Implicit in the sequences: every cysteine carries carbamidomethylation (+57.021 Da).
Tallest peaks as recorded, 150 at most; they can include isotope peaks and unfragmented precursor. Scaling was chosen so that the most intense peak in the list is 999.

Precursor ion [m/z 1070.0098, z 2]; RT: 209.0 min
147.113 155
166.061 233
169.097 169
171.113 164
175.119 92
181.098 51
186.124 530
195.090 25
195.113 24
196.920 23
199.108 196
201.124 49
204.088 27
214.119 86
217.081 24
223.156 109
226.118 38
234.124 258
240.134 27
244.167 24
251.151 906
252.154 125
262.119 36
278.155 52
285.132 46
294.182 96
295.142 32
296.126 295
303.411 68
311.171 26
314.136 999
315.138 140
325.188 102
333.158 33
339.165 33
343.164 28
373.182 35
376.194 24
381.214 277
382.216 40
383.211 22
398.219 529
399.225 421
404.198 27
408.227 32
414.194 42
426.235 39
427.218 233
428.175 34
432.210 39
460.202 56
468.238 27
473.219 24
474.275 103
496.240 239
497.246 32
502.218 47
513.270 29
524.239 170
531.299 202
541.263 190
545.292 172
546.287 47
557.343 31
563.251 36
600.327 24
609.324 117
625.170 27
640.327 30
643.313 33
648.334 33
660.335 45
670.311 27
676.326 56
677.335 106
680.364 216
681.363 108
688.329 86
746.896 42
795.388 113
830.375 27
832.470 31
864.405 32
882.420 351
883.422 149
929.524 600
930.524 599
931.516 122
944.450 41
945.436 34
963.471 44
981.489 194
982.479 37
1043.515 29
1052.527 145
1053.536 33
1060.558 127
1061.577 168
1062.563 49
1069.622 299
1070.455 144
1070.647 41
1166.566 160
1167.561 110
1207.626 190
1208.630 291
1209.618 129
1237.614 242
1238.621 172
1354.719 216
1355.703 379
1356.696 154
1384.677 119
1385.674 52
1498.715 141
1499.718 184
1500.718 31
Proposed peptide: NVPTDIN[+0.9840]FANAVSDALDSFK (prob. 0.70) / NVPTDINFANAVSDALDSFK via the M+1 peak (prob. 0.30)
A deamidated peptide is hard to tell from a heavier isotope of the unmodified one.
Species: Felis catus; Neutral mass: 2138.005 Da
Fragment matches for the leading candidate:
* 147.113 = y1
* 186.124 = a2
* 214.119 = b2
* 294.182 = y2
* 296.126 = PTD-18 internal
* 311.171 = b3
* 314.136 = PTD internal
* 315.138 = PTD internal iso1
* 333.158 = FAN internal
* 381.214 = y3
* 382.216 = y3 iso1
* 427.218 = PTDI internal
* 496.240 = y4
* 497.246 = y4 iso1
* 609.324 = y5
* 640.327 = b6
* 680.364 = y6
* 681.363 = y6 iso1
* 795.388 = y7
* 864.405 = y16^2
* 882.420 = y8
* 883.422 = y8 iso1
* 963.471 = y18^2
* 981.489 = y9
* 1052.527 = y10
* 1053.536 = y10 iso1
* 1166.566 = y11
* 1167.561 = y11 iso1
* 1237.614 = y12
* 1238.621 = y12 iso1
* 1384.677 = y13
* 1385.674 = y13 iso1
* 1499.718 = y14
* 1500.718 = y14 iso1

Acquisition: Sample origin: Felis catus. Sample conditions: material: brain tissue; health: healthy. The proteins had been digested by trypsin. The measurements used Q Exactive HF as the mass spectrometer and HCD for fragmentation.